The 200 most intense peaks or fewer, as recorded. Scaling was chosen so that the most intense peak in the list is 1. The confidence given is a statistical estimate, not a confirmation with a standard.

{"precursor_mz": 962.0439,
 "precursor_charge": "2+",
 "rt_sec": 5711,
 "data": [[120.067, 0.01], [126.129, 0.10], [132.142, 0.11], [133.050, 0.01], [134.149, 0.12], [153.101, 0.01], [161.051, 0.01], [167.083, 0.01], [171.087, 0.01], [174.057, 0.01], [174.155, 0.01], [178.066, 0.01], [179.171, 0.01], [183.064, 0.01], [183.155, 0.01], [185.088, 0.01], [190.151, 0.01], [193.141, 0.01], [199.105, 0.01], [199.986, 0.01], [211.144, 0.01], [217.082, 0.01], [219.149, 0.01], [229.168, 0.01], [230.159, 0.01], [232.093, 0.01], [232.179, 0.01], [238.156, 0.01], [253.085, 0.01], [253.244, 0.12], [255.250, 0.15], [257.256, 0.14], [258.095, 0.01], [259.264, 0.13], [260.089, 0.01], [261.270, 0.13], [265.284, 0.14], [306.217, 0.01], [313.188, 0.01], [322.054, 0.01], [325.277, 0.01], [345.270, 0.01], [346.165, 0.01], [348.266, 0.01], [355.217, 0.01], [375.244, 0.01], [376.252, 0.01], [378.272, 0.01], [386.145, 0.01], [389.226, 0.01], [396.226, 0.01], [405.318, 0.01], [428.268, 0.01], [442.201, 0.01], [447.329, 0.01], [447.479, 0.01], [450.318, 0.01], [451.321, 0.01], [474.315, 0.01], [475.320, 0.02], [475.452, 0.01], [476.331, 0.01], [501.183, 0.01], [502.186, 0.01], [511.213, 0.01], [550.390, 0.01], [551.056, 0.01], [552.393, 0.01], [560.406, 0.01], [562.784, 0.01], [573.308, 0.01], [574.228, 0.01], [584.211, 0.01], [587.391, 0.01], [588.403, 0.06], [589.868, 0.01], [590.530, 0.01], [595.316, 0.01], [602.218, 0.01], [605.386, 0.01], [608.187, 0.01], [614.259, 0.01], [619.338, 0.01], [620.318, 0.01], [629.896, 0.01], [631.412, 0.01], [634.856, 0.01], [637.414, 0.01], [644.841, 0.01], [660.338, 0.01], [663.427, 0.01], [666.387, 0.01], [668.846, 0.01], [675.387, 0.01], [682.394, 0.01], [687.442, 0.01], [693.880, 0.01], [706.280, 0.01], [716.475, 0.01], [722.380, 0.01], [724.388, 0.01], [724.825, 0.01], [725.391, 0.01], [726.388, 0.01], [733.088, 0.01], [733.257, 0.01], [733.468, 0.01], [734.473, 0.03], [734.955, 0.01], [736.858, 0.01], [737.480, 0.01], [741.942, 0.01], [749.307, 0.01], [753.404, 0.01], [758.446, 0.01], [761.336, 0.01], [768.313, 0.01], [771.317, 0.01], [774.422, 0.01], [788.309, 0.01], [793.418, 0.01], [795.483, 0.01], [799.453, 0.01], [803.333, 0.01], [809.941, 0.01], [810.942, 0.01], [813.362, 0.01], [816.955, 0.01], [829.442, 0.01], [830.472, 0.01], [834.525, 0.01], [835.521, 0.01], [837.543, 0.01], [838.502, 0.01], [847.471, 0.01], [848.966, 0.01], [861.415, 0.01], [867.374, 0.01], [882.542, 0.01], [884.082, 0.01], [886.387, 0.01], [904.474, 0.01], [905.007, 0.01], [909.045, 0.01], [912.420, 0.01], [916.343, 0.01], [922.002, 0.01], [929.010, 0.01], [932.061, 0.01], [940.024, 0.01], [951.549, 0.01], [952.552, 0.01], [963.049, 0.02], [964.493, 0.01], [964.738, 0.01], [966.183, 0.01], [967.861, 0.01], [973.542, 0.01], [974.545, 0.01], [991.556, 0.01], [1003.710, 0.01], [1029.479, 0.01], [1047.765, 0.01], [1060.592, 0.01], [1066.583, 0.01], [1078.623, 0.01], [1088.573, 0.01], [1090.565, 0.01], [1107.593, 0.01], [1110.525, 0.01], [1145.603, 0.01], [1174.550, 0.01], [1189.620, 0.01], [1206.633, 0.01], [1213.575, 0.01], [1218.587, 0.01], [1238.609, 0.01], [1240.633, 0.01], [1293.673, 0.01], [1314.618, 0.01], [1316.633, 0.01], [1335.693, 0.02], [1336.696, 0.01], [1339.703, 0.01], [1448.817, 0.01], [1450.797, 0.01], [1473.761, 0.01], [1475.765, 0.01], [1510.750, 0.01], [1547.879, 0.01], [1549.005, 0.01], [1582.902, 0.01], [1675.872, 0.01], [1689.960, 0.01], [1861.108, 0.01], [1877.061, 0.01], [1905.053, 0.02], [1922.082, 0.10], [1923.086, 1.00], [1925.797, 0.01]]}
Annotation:
reporter: 126.129
reporter: 132.142
reporter: 134.149
b1: 376.252
a2: 447.329
y1: 451.321
b2: 475.320
y2: 550.390
a3: 560.406
b3: 588.403
y3: 637.414
y4-H2O: 716.475
y4: 734.473
y11²⁺: 774.422
y5: 835.521
b6: 973.542
b6 13C: 974.545
y7-H2O: 1060.592
y7: 1078.623
b7: 1088.573
b8: 1189.620
y9: 1335.693
y9 13C: 1336.696
p: 1923.086
Proposed peptides: {"[TMTpro]-AVLPC[Carbamidomethyl]QDTPSVK[TMTpro]": "90%"}
Chemical formula: C72[13C]14H145N17[15N]4O25S; Theoretical neutral mass: 1922.0792 Da; Share of listed intensity explained: 57%; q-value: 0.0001; Observed mass: 1922.073 Da

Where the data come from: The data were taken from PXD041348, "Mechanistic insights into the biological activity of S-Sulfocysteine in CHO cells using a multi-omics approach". Sample species: Cricetulus griseus. The proteins underwent trypsin digestion. The mass spectrometer used for acquisition was timsTOF Pro.